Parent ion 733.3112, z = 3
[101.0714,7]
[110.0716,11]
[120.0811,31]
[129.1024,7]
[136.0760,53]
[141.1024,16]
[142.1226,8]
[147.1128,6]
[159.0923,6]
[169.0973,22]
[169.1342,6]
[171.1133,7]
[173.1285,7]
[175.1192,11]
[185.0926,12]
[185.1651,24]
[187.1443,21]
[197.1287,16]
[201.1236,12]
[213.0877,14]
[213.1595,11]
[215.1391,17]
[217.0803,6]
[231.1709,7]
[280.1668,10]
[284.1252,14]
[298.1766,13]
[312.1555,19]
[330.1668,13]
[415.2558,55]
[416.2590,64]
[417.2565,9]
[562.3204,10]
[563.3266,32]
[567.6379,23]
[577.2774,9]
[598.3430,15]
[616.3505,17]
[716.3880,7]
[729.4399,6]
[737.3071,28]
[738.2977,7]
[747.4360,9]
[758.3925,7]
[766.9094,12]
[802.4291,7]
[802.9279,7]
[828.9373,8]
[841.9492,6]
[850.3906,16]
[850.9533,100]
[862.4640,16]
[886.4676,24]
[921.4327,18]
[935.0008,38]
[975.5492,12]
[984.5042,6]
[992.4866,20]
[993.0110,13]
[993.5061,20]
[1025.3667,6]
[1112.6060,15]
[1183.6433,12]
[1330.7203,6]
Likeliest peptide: FMAC(+57.02)APDYSYAALC(+57.02)EC(+57.02)LR, 90%
Modifications: carbamidomethylation on C4, carbamidomethylation on C14 and carbamidomethylation on C16; Elemental formula: C94H140N24O29S4; Theoretical neutral mass: 2196.9101 Da; Explained intensity: 16%; Bonds covered: 5 of 17; From protein: NudC domain-containing protein 1 (NUDCD1, A0A8V0XVA3); Protein positions: 604-621; Protein's organism: Gallus gallus; Observed mass: 2196.912 Da
Fragment annotation:
y1: 175.1192
y4: 577.2774
y5: 737.3071
y6: 850.3906
y7: 921.4327
imm F: 120.0811
imm Y: 136.0760

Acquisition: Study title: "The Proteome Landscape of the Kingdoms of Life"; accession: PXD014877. Recorded for this sample: organism: Gallus gallus; fraction: high-pH fraction 7. The enzyme used for digestion was trypsin. Mass spectrometer Q Exactive, fragmentation HCD.